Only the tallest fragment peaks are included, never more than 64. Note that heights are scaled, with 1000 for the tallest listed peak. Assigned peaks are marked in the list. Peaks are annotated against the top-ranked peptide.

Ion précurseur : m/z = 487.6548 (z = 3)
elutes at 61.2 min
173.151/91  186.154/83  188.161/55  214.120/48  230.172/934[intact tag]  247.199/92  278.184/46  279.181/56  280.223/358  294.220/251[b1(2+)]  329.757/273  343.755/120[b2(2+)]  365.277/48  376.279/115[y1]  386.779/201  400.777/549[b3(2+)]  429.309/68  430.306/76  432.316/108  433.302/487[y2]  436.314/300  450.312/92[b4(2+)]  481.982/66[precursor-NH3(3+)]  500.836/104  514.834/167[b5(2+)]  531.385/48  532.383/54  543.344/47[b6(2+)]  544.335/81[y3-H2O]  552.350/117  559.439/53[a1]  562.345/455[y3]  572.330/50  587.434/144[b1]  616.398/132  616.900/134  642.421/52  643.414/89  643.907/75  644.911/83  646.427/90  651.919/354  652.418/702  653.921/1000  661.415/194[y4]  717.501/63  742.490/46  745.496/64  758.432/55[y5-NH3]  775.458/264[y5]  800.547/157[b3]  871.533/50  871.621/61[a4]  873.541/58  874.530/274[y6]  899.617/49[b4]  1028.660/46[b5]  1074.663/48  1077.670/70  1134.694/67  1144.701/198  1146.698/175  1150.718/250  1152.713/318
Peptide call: [+229.1629]-K[+229.1629]VNVEGK[+229.1629] [0.99]
Mods: a TMT 6/10/11-plex tag on the N-terminus, a TMT 6/10/11-plex tag on K1 and a TMT 6/10/11-plex tag on K7
Theoretical neutral mass: 1459.9331 Da
Precursor error: +6.5 ppm
Intensity explained: 42%
Bond coverage: 6 of 6
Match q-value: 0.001
Species: Desulfitobacterium hafniense
Order not shown by the fragments: none

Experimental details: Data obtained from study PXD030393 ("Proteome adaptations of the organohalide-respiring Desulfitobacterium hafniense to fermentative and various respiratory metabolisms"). Species of origin: Desulfitobacterium hafniense DCB-2. Recorded for this sample: strain: DCB-2; material: cells; extract: OFF-Gel peptide fraction; fraction: 11. The proteins had been digested by trypsin. Fragment spectra were generated by HCD and measured on Orbitrap Fusion Lumos.